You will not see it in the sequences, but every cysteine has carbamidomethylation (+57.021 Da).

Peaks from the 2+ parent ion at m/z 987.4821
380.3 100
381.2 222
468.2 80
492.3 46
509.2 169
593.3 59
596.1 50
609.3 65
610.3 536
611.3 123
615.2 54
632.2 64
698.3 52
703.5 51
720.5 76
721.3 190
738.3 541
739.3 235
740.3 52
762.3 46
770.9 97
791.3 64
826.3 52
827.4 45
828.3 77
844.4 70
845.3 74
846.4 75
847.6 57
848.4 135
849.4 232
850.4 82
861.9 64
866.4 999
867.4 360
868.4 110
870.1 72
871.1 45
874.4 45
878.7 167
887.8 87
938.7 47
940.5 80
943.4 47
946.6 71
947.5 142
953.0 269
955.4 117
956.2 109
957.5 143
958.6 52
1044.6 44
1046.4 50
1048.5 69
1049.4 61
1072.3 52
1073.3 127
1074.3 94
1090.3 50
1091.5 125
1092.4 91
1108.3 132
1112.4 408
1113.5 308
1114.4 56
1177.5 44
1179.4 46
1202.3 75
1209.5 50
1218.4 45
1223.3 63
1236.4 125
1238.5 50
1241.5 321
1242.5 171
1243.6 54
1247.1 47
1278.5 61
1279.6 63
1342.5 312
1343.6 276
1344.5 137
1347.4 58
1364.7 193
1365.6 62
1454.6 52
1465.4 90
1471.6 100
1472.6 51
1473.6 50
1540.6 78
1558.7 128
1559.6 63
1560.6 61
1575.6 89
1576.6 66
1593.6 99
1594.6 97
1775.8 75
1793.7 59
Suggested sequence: SLTNSETEM(ox)VQQTQSLR(+6)
Confidence: high
Modified residues: oxidation on M9 and a heavy SILAC label on R17 | Molecular formula: C72[13C]6H134N24O33S | Precursor error: +1.5 ppm | Source protein: Tripartite motif-containing protein 5 (TRIM5, Q9C035) | Residues: 213-229 | Species: Homo sapiens | Observed mass: 1972.950 Da | Order not shown by the fragments: S1-L2, T3-N4, M9-V10, S15-L16
Fragment annotation: 381.2: y3 | 492.3: y4-NH3 | 509.2: y4 | 593.3: y5-NH3 | 610.3: y5 | 611.3: y5+i | 615.2: b6-NH3 | 632.2: b6 | 721.3: y6-NH3 | 738.3: y6 | 739.3: y6+i | 770.9: y13-H2O²⁺ | 844.4: b8-H2O | 845.3: b8-NH3 | 848.4: y7-H2O | 849.4: y7-NH3 | 850.4: y7-NH3+i | 866.4: y7 | 867.4: y7+i | 887.8: y15²⁺ | 947.5: y8-H2O | 1108.3: b10 | 1112.4: y9 | 1113.5: y9+i | 1218.4: b11-H2O | 1236.4: b11 | 1241.5: y10 | 1242.5: y10+i | 1342.5: y11 | 1343.6: y11+i | 1347.4: b12-NH3 | 1454.6: y12-NH3 | 1465.4: b13 | 1471.6: y12 | 1472.6: y12+i | 1540.6: y13-H2O | 1558.7: y13 | 1559.6: y13+i | 1575.6: b14-H2O | 1593.6: b14 | 1594.6: b14+i | 1775.8: b16-H2O | 1793.7: b16

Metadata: The biological source of the sample is Homo sapiens. The study identifies interaction partners of the retromer-associated sorting nexin SNX3 in human cells to understand how SNX3-retromer sorts the Wnt chaperone Wntless. GFP, GFP-SNX3 and GFP-SNX12 expressing RPE-1 cells were SILAC-labelled, immunoisolated with GFP traps, pooled and analysed together in one multiplexed LC-MS/MS dataset. The protein sample was treated with trypsin for digestion. Run on LTQ Orbitrap Velos, fragmented with CID. MS2 resolution: low (0.5 m/z tolerance).